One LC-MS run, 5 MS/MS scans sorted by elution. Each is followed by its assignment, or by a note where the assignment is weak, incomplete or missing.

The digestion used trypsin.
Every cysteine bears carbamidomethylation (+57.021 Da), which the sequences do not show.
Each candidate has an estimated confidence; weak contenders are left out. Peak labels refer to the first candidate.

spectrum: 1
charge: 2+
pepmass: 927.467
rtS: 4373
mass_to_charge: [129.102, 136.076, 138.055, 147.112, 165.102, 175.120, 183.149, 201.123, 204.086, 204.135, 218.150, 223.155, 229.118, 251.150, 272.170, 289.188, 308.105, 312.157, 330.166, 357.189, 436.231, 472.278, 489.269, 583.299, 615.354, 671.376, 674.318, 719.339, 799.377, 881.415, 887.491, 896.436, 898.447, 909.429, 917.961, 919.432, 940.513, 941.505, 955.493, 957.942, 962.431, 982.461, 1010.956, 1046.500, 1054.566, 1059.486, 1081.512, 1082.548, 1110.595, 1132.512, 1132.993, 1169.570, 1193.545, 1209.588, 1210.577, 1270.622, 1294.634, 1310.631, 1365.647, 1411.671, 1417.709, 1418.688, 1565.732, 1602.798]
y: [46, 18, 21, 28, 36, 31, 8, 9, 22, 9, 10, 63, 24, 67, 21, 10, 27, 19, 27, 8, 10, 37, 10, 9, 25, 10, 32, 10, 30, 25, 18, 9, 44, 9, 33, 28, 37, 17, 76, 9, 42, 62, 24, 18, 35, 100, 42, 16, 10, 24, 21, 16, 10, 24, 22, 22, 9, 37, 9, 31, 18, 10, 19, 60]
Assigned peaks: 175.120 [y1+], 615.354 [y6+], 955.493 [y10+], 1054.566 [y11+], 1169.570 [y12+], 1270.622 [y13+], 1417.709 [y14+], 1602.798 [y16+], 251.150 [b2+], 436.231 [b4+], 583.299 [b5+], 799.377 [b7+], 898.447 [b8+], 881.415 [b8-NH3+], 223.155 [a2+], 917.961 [p-H2O++], 312.157 [internal-DVP]
Proposed peptides:
* HIGQFTDVPAGDINVGGR at M+1 (good, 90%)
Calculated mass: 1851.9228 Da; Share of listed intensity explained: 35%; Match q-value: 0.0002; Neutral mass: 1852.919 Da (M+1 peak); Order not shown by the fragments: H1-I2, G3-Q4, P9-D12, I13-G17

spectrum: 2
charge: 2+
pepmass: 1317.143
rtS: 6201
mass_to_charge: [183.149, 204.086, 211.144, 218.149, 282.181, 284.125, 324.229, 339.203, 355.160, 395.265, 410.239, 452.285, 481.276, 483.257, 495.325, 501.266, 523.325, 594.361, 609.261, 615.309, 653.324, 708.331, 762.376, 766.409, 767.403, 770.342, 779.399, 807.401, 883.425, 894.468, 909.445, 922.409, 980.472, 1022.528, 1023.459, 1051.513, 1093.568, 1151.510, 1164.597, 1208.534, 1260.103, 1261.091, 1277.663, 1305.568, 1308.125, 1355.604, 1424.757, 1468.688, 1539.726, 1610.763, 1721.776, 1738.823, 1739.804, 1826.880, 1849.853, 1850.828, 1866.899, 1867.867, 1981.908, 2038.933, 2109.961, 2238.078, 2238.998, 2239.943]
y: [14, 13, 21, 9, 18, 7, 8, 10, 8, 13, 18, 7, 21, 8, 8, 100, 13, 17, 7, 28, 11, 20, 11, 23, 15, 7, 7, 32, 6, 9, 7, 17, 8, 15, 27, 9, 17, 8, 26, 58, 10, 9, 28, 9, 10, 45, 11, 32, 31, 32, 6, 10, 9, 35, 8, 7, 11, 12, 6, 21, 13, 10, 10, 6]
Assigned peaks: 767.403 [y6+], 1277.663 [y10+], 1826.880 [y14+], 708.331 [b7+], 807.401 [b8+], 1866.899 [b16+], 1849.853 [b16-NH3+], 1308.125 [p-H2O++]
Proposed peptides:
* VVHGEDAVPYSW(+15.99)PWQVSLQYEK (speculative, 30%)
* VVHGEDAVP(+15.99)YSWPWQVSLQYEK (speculative, 5%)
Neutral mass: 2632.271 Da

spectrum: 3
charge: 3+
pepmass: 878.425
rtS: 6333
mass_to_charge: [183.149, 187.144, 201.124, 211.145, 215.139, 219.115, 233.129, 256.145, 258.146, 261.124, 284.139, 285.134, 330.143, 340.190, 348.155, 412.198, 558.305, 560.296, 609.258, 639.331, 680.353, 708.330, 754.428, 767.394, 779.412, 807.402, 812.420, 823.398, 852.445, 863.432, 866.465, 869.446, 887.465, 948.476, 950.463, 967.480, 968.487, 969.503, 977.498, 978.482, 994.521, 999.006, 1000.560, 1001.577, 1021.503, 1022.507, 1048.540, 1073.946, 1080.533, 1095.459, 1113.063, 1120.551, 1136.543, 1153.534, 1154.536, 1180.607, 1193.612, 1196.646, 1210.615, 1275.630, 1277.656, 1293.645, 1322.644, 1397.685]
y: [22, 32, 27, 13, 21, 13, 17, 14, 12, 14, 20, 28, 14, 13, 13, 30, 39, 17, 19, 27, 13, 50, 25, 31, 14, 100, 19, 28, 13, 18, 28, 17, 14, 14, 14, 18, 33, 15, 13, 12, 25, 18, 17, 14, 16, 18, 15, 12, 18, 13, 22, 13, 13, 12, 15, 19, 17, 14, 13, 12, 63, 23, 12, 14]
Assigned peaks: 284.139 [y4++], 680.353 [y5+], 767.394 [y6+], 866.465 [y7+], 994.521 [y8+], 1180.607 [y9+], 1277.656 [y10+], 639.331 [y10++], 999.006 [y16++], 708.330 [b7+], 807.402 [b8+], 1154.536 [b11+], 258.146 [y2-H2O+], 977.498 [y8-NH3+], 1136.543 [b11-H2O+], 330.143 [internal-PYS-H2O], 348.155 [internal-PYS], 412.198 [internal-PWQ]
Proposed peptides:
* VVHGEDAVPYSW(+15.99)PWQVSLQYEK (tentative, 40%)
Neutral mass: 2632.253 Da

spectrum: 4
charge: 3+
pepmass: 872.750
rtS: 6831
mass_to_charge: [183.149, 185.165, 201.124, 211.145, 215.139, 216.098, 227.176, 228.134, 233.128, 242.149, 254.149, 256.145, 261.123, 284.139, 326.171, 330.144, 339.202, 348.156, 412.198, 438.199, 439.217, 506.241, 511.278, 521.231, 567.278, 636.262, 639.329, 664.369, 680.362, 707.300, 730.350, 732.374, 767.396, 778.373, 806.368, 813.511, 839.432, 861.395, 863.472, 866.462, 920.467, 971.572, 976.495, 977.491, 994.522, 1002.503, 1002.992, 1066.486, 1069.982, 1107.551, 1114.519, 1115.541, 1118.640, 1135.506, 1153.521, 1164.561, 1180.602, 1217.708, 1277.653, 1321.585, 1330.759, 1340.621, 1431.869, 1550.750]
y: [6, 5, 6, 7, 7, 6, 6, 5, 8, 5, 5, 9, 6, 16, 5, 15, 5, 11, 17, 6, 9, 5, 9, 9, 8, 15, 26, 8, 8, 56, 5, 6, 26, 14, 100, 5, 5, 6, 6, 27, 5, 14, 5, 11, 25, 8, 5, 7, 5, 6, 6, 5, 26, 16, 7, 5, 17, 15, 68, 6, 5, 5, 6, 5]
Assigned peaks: 439.217 [y3+], 567.278 [y4+], 284.139 [y4++], 680.362 [y5+], 767.396 [y6+], 866.462 [y7+], 994.522 [y8+], 1180.602 [y9+], 1277.653 [y10+], 639.329 [y10++], 732.374 [y11++], 1550.750 [y12+], 521.231 [b5+], 636.262 [b6+], 707.300 [b7+], 806.368 [b8+], 1066.486 [b10+], 1153.521 [b11+], 977.491 [y8-NH3+], 1135.506 [b11-H2O+], 1321.585 [b12-H2O+], 778.373 [a8+], 201.124 [internal-SL], 228.134 [internal-QV], 233.128 [internal-PY-CO], 242.149 [internal-LQ], 261.123 [internal-PY], 330.144 [internal-PYS-H2O], 348.156 [internal-PYS], 412.198 [internal-PWQ]
Proposed peptides:
* VVNGEDAVPYSWPWQVSLQYEK plus a sodium ion in place of a proton (+21.982 Da), site not determined (good, 90%)
Neutral mass: 2615.228 Da

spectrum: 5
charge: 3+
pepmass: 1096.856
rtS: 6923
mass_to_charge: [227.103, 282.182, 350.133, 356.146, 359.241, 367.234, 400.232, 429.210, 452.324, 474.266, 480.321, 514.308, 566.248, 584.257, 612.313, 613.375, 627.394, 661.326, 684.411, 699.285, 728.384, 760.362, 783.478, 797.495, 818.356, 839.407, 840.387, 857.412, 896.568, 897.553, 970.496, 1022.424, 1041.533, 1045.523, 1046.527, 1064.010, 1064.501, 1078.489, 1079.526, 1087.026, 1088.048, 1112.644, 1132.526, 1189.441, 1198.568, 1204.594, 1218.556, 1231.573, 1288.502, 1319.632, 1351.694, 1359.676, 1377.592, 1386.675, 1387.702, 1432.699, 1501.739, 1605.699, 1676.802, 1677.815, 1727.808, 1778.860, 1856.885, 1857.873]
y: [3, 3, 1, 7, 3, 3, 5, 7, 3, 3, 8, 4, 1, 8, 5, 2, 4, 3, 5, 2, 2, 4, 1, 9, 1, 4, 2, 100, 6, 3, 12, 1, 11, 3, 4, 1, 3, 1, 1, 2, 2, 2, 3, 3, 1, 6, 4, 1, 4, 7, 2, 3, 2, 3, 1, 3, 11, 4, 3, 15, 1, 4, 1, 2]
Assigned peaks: 400.232 [y3+], 612.313 [y5+], 1132.526 [y9+], 1676.802 [y14+], 1386.675 [b25++], 1677.815 [y14+ M+1]
Proposed peptides:
* ALEDPAGPWGDKIMELM(+15.99)NAVDEYIPDPQR at M+2 (tentative, 50%)
Neutral mass: 3287.546 Da (M+2 peak)